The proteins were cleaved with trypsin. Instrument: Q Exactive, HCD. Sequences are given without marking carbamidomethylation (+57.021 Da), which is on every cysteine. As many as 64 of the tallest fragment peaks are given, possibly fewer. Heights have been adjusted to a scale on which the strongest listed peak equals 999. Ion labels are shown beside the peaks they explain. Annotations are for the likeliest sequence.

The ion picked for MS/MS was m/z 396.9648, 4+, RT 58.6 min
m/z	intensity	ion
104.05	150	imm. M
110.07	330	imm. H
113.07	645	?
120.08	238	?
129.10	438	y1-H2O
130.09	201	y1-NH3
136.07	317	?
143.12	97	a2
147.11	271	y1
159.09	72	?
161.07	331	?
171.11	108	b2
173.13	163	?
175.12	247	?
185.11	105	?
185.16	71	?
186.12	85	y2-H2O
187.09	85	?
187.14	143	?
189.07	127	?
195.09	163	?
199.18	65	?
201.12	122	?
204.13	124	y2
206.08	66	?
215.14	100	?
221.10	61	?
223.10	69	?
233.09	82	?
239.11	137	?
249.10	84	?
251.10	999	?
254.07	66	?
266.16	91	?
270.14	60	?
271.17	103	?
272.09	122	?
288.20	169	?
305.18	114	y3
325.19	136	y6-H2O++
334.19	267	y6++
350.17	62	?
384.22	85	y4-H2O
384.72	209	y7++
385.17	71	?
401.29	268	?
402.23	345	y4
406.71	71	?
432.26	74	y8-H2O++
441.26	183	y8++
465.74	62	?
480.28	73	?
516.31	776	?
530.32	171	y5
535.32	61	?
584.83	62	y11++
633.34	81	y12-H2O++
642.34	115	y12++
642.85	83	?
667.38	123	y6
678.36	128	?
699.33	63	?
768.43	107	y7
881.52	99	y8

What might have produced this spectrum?
IGMDSSILTHKPTGK, probability 99%

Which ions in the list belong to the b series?
b2.

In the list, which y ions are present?
y1, y2, y3, y4, y5, y6, y7, y8, y11 and y12.

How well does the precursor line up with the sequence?
Theoretical m/z = 396.9658, thus error = -2.5 ppm.

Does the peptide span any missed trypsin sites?
Missed sites: 0.